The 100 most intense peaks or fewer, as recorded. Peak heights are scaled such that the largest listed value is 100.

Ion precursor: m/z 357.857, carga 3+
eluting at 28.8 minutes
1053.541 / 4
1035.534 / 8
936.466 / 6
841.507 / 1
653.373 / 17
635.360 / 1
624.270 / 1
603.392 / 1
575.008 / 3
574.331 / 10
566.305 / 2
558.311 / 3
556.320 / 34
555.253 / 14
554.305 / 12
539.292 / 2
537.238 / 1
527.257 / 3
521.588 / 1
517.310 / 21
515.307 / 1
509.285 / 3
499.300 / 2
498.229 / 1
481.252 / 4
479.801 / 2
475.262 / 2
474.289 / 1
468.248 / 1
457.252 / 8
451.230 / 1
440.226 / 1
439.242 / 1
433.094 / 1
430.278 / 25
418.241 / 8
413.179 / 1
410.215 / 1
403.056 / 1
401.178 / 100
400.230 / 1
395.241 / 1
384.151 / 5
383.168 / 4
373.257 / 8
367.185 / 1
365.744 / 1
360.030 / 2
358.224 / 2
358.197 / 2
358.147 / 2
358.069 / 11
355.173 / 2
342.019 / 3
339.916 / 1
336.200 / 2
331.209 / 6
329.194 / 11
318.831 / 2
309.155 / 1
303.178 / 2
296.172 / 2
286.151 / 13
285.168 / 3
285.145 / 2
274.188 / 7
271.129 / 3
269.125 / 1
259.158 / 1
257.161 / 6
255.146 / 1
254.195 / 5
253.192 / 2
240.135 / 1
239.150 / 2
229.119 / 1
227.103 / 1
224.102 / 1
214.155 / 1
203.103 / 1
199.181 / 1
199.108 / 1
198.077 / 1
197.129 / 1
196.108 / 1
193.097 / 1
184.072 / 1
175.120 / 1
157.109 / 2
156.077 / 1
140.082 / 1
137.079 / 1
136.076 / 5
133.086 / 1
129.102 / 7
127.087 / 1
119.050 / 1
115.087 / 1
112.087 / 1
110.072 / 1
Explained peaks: 112.087 = Imm-R-NH3, 257.161 = y_2-NH3, 259.158 = y_5 2+, 269.125 = b_2-NH3, 274.188 = y_2, 286.151 = b_2, 373.257 = y_3, 383.168 = b_3-H2O, 384.151 = b_3-NH3, 400.230 = internal SGVR, 401.178 = b_3, 430.278 = y_4, 498.229 = b_4, 499.300 = y_5-H2O, 517.310 = y_5, 527.257 = a_5, 537.238 = b_5-H2O, 554.305 = internal PGSGVR, 555.253 = b_5, 556.320 = y_6-H2O, 574.331 = y_6, 624.270 = b_6-H2O, 653.373 = y_7-H2O, 936.466 = b_9-H2O
ID: REDPGSGVRV
Certainty: near certain, 99%
Molecular formula: C43H74N16O16
Calculated monoisotopic mass: 1070.5469 Da
Bond coverage: 7 of 9
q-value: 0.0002
Neutral mass: 1070.549 Da
Order not fixed by the main ion series: R1-E2, R9-V10

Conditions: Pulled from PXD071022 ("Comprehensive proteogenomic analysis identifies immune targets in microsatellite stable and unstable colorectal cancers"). Taxonomy: Homo sapiens. The peptides were analyzed without enzymatic digestion. The measurements were made on Orbitrap Ascend.